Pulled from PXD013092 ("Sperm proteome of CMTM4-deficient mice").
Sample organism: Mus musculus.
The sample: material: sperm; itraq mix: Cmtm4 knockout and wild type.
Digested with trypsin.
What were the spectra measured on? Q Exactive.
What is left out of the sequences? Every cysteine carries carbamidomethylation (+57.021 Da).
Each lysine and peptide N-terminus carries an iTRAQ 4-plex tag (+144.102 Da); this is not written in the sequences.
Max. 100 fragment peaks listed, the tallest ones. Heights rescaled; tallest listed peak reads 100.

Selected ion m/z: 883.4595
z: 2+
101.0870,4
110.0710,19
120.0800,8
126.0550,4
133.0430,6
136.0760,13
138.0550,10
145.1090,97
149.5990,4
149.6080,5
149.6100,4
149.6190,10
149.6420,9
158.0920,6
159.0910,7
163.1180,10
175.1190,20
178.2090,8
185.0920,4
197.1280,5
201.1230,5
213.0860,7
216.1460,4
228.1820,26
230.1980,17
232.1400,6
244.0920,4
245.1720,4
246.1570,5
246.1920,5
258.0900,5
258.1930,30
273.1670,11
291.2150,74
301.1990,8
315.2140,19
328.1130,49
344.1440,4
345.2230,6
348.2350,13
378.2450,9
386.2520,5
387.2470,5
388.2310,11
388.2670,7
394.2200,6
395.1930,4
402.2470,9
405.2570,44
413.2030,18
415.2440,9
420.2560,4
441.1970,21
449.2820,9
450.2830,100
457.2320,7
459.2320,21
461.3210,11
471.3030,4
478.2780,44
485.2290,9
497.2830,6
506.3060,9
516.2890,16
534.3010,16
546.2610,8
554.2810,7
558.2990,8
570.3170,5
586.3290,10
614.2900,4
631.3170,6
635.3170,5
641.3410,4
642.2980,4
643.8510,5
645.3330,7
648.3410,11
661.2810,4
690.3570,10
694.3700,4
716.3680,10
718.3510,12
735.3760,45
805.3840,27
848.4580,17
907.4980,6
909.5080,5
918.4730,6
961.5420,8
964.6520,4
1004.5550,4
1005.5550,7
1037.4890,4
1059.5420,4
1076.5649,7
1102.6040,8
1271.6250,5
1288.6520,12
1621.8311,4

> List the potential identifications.
1. IGYPDDIISNENK - very strong, 99%

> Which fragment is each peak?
[(291.2150, "y1"), (405.2570, "y2"), (534.3010, "y3"), (648.3410, "y4"), (735.3760, "y5"), (848.4580, "y6"), (961.5420, "y7"), (1076.5649, "y8"), (1288.6520, "y10"), (258.1930, "b1"), (315.2140, "b2"), (478.2780, "b3"), (690.3570, "b5"), (805.3840, "b6"), (918.4730, "b7"), (387.2470, "y2-18"), (388.2310, "y2-17"), (516.2890, "y3-18"), (631.3170, "y4-17"), (718.3510, "y5-17"), (1059.5420, "y8-17"), (1271.6250, "y10-17"), (230.1980, "a1"), (450.2830, "a3"), (185.0920, "int(PD-28)"), (201.1230, "int(IS)"), (213.0860, "int(PD)"), (244.0920, "int(NE)"), (328.1130, "int(PDD)"), (344.1440, "int(DDI)"), (441.1970, "int(PDDI)"), (457.2320, "int(DDII)"), (554.2810, "int(PDDII)"), (136.0760, "Imm-Y"), (145.1090, "whole tag")]

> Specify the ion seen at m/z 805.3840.
m/z 805.3840 represents b6, namely the first 6 residues (IGYPDD), charge 1+.

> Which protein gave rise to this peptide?
Neprilysin (Mme, Q61391), residues 480 to 492.

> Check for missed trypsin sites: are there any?
No missed sites.

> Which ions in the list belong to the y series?
y1, y2, y3, y4, y5, y6, y7, y8 and y10.